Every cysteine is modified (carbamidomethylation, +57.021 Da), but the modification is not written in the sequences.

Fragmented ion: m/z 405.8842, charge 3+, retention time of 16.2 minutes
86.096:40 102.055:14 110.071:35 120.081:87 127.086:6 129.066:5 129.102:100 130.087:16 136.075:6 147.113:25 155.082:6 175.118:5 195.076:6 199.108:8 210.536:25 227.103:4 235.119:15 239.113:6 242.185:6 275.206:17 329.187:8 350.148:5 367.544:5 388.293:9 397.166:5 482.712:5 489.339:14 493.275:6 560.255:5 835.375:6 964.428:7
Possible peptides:
1. DPHTEFTLKK, probability 0.99
Mods: none; Precursor mass error: +1.0 ppm; Cleavages seen: 6 of 9; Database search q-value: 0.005; Source protein: Collagen alpha-1(XII) chain (COL12A1, Q99715); Protein positions: 487-496; Residues the ladder does not order: P2-H3, T4-F6
Interpreted peaks: 129.102 -> y1-H2O, 120.081 -> F immonium, 86.096 -> L/I immonium, 110.071 -> H immonium, 147.113 -> y1, 275.206 -> y2, 130.087 -> y1-NH3, 235.119 -> int. PH, 489.339 -> y4, 102.055 -> E immonium, 388.293 -> y3, 493.275 -> y8-H2O++, 242.185 -> int. LK, 195.076 -> b2-H2O, 239.113 -> int. HT, 367.544 -> y9+++, 350.148 -> b3

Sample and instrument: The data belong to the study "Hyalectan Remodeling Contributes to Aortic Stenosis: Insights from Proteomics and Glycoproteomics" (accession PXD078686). The material is from Homo sapiens. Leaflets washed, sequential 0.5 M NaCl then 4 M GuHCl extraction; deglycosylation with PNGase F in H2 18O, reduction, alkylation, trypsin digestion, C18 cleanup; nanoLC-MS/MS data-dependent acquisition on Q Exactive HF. Sample details: material: aortic valve leaflet; extract: 4 M guanidine hydrochloride extract (core matrisome), deglycosylated. The protease used was trypsin. Peptides were fragmented with HCD and the spectra were recorded on Q Exactive HF.